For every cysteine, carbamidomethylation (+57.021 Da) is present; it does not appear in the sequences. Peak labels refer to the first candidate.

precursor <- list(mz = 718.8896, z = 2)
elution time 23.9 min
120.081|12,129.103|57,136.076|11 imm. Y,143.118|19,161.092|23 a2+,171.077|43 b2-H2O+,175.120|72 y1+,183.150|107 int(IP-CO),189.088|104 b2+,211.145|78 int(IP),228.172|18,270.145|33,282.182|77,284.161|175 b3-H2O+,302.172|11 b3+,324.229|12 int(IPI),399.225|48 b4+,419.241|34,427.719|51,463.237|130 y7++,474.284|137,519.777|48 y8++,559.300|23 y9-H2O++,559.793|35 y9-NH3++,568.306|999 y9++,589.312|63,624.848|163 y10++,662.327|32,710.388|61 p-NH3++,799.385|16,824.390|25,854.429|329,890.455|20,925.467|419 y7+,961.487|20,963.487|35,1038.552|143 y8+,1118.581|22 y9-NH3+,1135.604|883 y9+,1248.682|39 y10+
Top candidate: TSIPIKAICDYR
Assignment confidence: 40%
Also possible: TSLPIKAICDYR, 40%; TSIPIAKICDYR, 5%
Measured neutral mass: 1435.765 Da

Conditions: Organism(s): Sus scrofa domesticus. Sample details: strain: IPEC-J2; material: cells; genotype: overexpression of Flag-BIRC6-236aa; treatment: TGEV infection; dose: 1 MOI; time: 12 h after infection; extract: anti-Flag immunoprecipitate. Enzyme: trypsin. Spectra from Orbitrap Fusion Lumos, fragmentation method HCD.